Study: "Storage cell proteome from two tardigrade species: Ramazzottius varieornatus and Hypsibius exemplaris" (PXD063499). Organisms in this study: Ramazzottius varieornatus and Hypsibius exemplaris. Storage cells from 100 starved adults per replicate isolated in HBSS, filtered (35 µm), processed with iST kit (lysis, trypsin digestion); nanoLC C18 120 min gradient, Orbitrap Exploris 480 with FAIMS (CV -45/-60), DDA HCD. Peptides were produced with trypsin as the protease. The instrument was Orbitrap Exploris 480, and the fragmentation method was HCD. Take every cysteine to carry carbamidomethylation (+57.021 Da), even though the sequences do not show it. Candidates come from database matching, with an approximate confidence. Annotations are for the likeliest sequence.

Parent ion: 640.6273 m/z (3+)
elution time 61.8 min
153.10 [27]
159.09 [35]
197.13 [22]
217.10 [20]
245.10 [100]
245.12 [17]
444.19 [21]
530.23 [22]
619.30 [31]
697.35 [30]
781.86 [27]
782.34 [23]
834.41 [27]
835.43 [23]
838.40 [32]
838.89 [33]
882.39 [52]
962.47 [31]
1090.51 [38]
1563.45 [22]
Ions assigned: 245.10 [b2]; 1090.51 [y11]; 159.09 [y3-H2O^2+]; 838.40 [y16^2+]; 619.30 [precursor-CH4SO^3+]; 962.47 [y9]; 697.35 [y6]; 834.41 [y7]; 781.86 [y15^2+]; 530.23 [b5]; 217.10 [a2]
ID: PM[Oxidation]IGDWNGAGAHTNFSTK
P(correct): 0.85
Lower-ranked matches: nothing close
Mods: oxidation on M2
Formula: C83H122N24O27S
Error: -1.6 ppm
Explained intensity: 62%
Species: Ramazzottius varieornatus
Neutral mass: 1918.860 Da
Stretches of unproven order: P1-M2, G4-D5, W6-N7, G8-A9, G10-A11, T13-K18